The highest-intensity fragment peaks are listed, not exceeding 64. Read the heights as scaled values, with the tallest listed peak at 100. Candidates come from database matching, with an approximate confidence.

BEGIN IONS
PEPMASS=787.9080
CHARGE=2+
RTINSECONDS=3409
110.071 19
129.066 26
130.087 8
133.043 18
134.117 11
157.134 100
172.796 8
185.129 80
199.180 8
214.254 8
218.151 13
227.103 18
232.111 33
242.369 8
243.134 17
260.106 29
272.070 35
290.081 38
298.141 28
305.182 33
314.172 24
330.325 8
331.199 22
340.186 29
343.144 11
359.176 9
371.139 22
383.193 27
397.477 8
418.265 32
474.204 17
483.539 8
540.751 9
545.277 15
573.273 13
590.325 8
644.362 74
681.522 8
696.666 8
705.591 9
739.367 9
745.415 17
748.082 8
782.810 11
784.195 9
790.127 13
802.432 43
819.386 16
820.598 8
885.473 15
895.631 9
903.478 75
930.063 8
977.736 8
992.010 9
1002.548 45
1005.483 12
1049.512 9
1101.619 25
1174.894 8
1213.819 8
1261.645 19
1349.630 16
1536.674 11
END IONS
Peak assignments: 218.151 y2 +AK, 305.182 y3 +S, 418.265 y4 +L, 644.362 y6 +PE, 745.415 y7 +T, 802.432 y8 +G, 903.478 y9 +T, 1002.548 y10 +V, 1101.619 y11 +V, 1261.645 y12 +C(cam), 185.129 b2 +AL, 314.172 b3 +E, 474.204 b4 +C(cam), 573.273 b5 +V, 130.087 y1-NH3, 885.473 y9-H2O, 157.134 a2, 545.277 a5, 227.103 int PE, 232.111 int C(cam)V-CO, 243.134 int LE, 260.106 int C(cam)V, 272.070 int EC(cam)-H2O, 290.081 int EC(cam), 340.186 int PEL, 359.176 int C(cam)VV, 133.043 imm. C(cam)
Best candidate: ALEC(cam)VVTGTPELSAK
Confidence in the match: 99%
Mods: carbamidomethylation on C4 | Theoretical neutral mass: 1573.8022 Da | Explained intensity: 67% | Protein match: Titin (TTN, Q8WZ42) | Residues: 7590-7604 | Organism: Homo sapiens | Precursor neutral mass: 1573.801 Da

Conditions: Source organism: Homo sapiens. The peptide ions were fragmented by HCD.